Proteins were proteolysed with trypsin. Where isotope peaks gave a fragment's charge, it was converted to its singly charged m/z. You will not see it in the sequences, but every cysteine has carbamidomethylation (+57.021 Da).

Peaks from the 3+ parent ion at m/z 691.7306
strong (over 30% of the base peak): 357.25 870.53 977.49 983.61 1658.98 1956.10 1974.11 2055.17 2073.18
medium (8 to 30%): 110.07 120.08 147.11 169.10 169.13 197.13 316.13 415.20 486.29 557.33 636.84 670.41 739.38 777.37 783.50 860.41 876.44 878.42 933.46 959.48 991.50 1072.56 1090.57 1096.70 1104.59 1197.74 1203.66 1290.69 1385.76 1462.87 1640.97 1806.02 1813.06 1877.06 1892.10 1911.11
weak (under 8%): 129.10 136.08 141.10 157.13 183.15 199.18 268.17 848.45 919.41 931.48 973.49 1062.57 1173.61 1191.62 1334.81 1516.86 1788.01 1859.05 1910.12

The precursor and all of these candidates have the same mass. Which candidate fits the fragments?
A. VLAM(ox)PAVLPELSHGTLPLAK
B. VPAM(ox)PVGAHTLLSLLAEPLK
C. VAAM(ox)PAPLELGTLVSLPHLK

The answer is B. In terms of matched b and y ions, the counts are 2 for A, 26 for B and 2 for C.

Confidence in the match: 99%
Fragment annotation: y1 (147.11) | y3 (357.25) | y4 (486.29) | y5 (557.33) | y6 (670.41) | y7 (783.50) | y8 (870.53) | y9 (983.61) | y10 (1096.70) | y11 (1197.74) | y12 (1334.81) | y14 (1462.87) | y16 (1658.98) | y17 (1806.02) | y18 (1877.06) | y19 (1974.11) | b2 (197.13) | b3 (268.17) | b4 (415.20) | b8 (739.38) | b9 (876.44) | b10 (977.49) | b11 (1090.57) | b12 (1203.66) | b13 (1290.69) | b15 (1516.86) | y1-H2O (129.10) | y16-H2O (1640.97) | y17-H2O (1788.01) | y18-CH4SO (1813.06) | y18-H2O (1859.05) | y19-CH4SO (1910.12) | y19-H2O (1956.10) | b10-H2O (959.48) | b11-H2O (1072.56) | b13-H2O 2+ (636.84) | b14-H2O (1385.76) | a2 (169.13) | a9 (848.45) | a11 (1062.57) | prec (2073.18) | PA-CO internal (141.10) | PA internal (169.10) | PAM(ox) internal (316.13) | imm(H) (110.07) | y19-CH4SO M+1 (1911.11)